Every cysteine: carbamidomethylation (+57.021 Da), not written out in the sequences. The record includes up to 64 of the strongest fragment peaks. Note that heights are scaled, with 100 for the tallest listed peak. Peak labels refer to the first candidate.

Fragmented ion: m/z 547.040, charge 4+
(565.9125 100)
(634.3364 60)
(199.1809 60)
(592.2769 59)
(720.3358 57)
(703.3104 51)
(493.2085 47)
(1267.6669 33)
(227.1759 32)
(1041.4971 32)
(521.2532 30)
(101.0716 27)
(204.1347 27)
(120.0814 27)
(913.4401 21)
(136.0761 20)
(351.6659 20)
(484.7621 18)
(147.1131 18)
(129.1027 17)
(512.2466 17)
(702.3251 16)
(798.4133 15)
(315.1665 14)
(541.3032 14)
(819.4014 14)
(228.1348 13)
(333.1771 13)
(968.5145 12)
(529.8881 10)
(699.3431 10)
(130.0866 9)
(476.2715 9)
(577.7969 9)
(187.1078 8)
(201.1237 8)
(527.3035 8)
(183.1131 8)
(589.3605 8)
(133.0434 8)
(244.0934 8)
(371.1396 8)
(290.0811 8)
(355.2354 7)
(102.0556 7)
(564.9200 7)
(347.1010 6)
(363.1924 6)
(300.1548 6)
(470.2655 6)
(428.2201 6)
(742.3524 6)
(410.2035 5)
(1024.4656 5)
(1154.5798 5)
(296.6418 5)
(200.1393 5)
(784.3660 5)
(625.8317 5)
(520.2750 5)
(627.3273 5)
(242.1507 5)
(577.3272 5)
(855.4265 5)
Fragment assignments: [(147.11, "y1"), (204.13, "y2"), (333.18, "y3"), (493.21, "y4"), (592.28, "y5"), (296.64, "y5^2"), (720.34, "y6"), (819.40, "y7"), (410.20, "y7^2"), (227.18, "b2"), (355.24, "b3"), (470.27, "b4"), (968.51, "b8"), (484.76, "b8^2"), (541.30, "b9^2"), (1267.67, "b11"), (634.34, "b11^2"), (129.10, "y1-18"), (130.09, "y1-17"), (187.11, "y2-17"), (315.17, "y3-18"), (702.33, "y6-18"), (703.31, "y6-17"), (351.67, "y6-18^2"), (199.18, "a2"), (200.14, "internal VQ-28"), (228.13, "internal VQ"), (242.15, "internal LQ"), (244.09, "internal QD"), (290.08, "internal CE"), (300.15, "internal DLA"), (347.10, "internal CEG"), (101.07, "imm. Q"), (102.06, "imm. E"), (133.04, "imm. C(cam)")]
Ranked matches:
  LLQDVRQDLADVVQVCEGK	secure, 99%
Calculated mass: 2184.1209 Da
Matched intensity: 64%
Bonds covered: 13 of 18
Neutral mass: 2184.131 Da
Stretches of unproven order: V5-D8, A10-D11

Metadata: Sampled organism(s): Homo sapiens. Enzyme used for proteolysis: trypsin. Fragmentation mode: HCD.